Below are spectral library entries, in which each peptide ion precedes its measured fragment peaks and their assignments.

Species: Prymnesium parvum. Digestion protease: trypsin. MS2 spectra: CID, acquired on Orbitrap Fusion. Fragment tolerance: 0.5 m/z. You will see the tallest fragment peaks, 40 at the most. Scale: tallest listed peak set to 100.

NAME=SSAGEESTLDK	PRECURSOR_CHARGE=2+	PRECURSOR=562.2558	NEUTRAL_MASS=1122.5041
'175.1' '8' b2
'228.1' '20' b3-H2O
'262.2' '24' y2
'303.1' '7' b4
'314.2' '8'
'317.0' '9'
'334.2' '15'
'363.2' '7'
'375.2' '9' y3
'396.2' '10'
'397.1' '14'
'402.1' '7'
'404.2' '7' a5
'405.7' '39'
'414.0' '9'
'414.3' '8' b5-H2O
'419.3' '8'
'420.2' '8'
'432.1' '17' b5
'463.1' '29'
'475.2' '38' y9^2
'476.0' '8'
'482.7' '9'
'507.3' '10'
'527.2' '9'
'544.3' '49'
'545.2' '20'
'552.8' '78'
'553.3' '100' p-H2O^2
'692.4' '44' y6
'721.4' '10' a8
'792.4' '15'
'810.4' '12'
'821.4' '14' y7
'862.3' '6' b9
'863.4' '9'
'878.4' '60' y8
'925.5' '16'
'949.5' '59' y9
'977.5' '12' b10
Conf.: firm, 99%

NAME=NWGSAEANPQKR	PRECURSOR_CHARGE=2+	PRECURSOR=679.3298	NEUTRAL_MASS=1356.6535
'258.2' '7'
'273.2' '10' a2
'283.2' '6' b2-H2O
'301.2' '8' b2
'358.1' '8' b3
'376.1' '14'
'395.2' '7'
'404.1' '8'
'417.2' '14' a4
'439.2' '13'
'463.3' '8'
'498.1' '6' b5-H2O
'510.4' '6' y4-H2O
'515.2' '7'
'528.3' '16' y4
'529.3' '12'
'529.9' '7'
'533.3' '7'
'536.1' '8'
'550.3' '9'
'615.4' '17'
'622.4' '14' y11^2
'622.8' '7'
'642.5' '9' y5
'643.4' '12'
'644.4' '8'
'645.2' '6' b6
'646.4' '6'
'661.4' '55'
'662.3' '29'
'670.7' '100' p-H2O^2
'671.4' '17'
'713.4' '12' y6
'842.4' '12' y7
'913.6' '7' y8
'1000.5' '9' y9
'1040.5' '5' y10-NH3
'1057.5' '27' y10
'1058.4' '7' y10 isotope
'1058.7' '7'
Conf.: firm, 99%

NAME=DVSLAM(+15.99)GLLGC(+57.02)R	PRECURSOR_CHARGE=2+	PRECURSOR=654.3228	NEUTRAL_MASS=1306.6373
'284.1' '8' b3-H2O
'335.2' '12' y2
'392.2' '100' y3
'393.1' '12' y3 isotope
'394.1' '20'
'397.2' '17' b4-H2O
'486.3' '22' b5
'505.3' '60' y4
'538.8' '9'
'539.3' '17'
'547.3' '46' y10^2
'615.3' '10' b6-H2O
'618.3' '20' y5
'623.2' '9'
'624.3' '8'
'633.3' '30' b6
'635.8' '13'
'636.3' '16'
'637.3' '10'
'639.2' '9'
'641.8' '8'
'642.3' '9'
'644.8' '41'
'645.3' '49' p-H2O^2
'645.9' '13'
'648.0' '13'
'675.4' '52' y6
'702.0' '9'
'771.4' '9'
'803.5' '31' b8
'822.4' '38' y7
'893.5' '49' y8
'898.5' '14' b9-H2O
'916.5' '58' b9
'973.5' '15' b10
'1006.5' '11' y9
'1007.6' '12'
'1008.6' '10'
'1093.6' '11' y10
'1133.6' '17' b11
Conf.: firm, 99%

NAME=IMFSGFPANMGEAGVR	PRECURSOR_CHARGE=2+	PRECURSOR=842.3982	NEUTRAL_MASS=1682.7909
'387.2' '5'
'402.2' '6' y4
'518.3' '6' b5-H2O
'570.2' '7' y6-H2O
'578.4' '5'
'579.3' '5'
'588.3' '9' y6
'607.3' '7'
'639.8' '6'
'655.2' '5' a6
'655.6' '6'
'656.3' '6'
'665.3' '17' b6-H2O
'682.3' '4'
'683.3' '34' b6
'684.3' '13' b6 isotope
'702.3' '6' y7-NH3
'707.0' '5'
'720.4' '14' y14^2
'776.4' '6'
'778.3' '5'
'790.9' '10'
'824.3' '14'
'824.8' '7'
'825.5' '6'
'830.4' '5'
'830.7' '7'
'833.3' '21'
'833.9' '14'
'834.5' '7'
'918.5' '5'
'948.7' '5'
'964.1' '5'
'1001.6' '100' y10
'1002.5' '52' y10 isotope
'1040.3' '4'
'1148.8' '11' y11
'1205.7' '5' y12
'1292.6' '10' y13
'1293.7' '5' y13 isotope
Conf.: firm, 99%